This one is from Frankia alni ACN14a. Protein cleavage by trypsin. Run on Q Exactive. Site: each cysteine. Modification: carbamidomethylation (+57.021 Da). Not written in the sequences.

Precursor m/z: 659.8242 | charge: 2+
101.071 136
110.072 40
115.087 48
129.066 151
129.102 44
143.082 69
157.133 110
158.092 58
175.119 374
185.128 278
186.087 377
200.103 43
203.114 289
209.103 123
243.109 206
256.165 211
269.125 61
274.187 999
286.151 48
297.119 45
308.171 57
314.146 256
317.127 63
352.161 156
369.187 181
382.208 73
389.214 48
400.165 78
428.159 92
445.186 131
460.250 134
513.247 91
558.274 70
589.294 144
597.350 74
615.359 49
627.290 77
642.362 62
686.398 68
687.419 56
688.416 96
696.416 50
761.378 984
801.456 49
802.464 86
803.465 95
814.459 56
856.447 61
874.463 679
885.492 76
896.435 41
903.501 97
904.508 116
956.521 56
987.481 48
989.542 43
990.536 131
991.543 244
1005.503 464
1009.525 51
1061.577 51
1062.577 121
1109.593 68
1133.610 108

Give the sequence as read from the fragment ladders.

From precursor m/z 659.8242 and charge 2+, the neutral mass comes to 1317.634 Da.

In the y series, reading runs from the C-terminus and begins at water plus a proton (19.018):
y1 175.119: +156.101 = R
y2 274.187: +99.068 = V
y3 389.214: +115.027 = D
y4 460.250: +71.036 = A
y5 589.294: +129.044 = E
y7 761.378: +172.084 = possibly A + T
y8 874.463: +113.085 = L/I
y9 1005.503: +131.040 = M
Last y ion to MH+: 313.14 = a gap (residues unknown)

Starting from a proton (1.007), the b series reads from the N-terminus:
b ion 129.066: +128.059 = possibly Q, or A + G
b ion 186.087: +57.021 = G
b ion 314.146: +128.059 = Q
b ion 445.186: +131.040 = M
b ion 558.274: +113.088 = L/I

Reading, N- to C-terminus: [gap 128.059]GQML[gap 172.084]EADVR (unresolved stretches are given as masses). Any L could be I.

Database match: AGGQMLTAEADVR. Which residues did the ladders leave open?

128.059 = AG (calculated 128.059)
172.084 = TA (calculated 172.085)
The whole peptide comes to 1317.635 Da, against 1317.634 measured.

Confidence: very high, 99%
Fragment annotation: 274.187 y2 | 761.378 y7 | 874.463 y8 | 1005.503 y9 | 186.087 b3 | 175.119 y1 | 314.146 b4 | 243.109 int GGQ | 129.066 b2 | 589.294 y5 | 101.071 a2 | 460.250 y4 | 445.186 b5 | 428.159 b5-NH3 | 558.274 b6 | 317.127 int GQM | 856.447 y8-H2O | 158.092 a3 | 389.214 y3 | 286.151 a4 | 297.119 b4-NH3